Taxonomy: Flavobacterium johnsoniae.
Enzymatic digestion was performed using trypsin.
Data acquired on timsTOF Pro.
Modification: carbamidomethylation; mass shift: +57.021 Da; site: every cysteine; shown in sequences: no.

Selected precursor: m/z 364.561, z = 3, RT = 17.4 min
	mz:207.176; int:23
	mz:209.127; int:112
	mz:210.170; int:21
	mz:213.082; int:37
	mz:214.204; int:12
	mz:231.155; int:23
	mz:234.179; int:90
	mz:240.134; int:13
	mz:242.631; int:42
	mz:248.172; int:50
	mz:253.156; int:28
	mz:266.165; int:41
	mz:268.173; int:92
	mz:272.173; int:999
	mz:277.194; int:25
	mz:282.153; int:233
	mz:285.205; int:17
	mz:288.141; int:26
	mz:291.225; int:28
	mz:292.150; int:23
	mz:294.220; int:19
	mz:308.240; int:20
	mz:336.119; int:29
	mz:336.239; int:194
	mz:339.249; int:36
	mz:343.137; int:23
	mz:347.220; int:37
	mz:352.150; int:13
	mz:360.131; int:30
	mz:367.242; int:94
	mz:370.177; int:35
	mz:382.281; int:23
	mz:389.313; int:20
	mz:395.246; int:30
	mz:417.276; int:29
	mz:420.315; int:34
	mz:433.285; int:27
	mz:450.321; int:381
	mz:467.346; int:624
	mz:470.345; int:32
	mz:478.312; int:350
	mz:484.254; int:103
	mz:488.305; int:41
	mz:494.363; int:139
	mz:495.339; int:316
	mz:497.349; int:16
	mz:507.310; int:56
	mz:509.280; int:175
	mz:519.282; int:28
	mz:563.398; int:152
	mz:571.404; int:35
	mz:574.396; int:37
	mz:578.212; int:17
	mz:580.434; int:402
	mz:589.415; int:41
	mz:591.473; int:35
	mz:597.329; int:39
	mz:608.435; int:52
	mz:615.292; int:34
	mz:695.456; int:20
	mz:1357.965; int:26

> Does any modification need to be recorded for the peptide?
No.

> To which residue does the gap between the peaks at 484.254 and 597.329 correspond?
For a gap of 113.075, the match is leucine or isoleucine (L/I), with residue mass 113.084.

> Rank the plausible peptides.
{"KRPLLPDPR": 0.98}

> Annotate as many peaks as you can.
272.173 is y2, 484.254 is y4, 242.631 is y4++, 597.329 is y5, 285.205 is b2, 495.339 is b4, 248.172 is b4++, 608.435 is b5, 370.177 is y3-NH3, 268.173 is b2-NH3, 478.312 is b4-NH3, 467.346 is a4, 580.434 is a5

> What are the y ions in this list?
y2, y4 and y5.

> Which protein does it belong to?
Small ribosomal subunit protein uS7 (rpsG, A5FMY4), residues 8 to 16.

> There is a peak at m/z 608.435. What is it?
m/z 608.435 is identified as b5, representing the first 5 residues (KRPLL), charge 1+.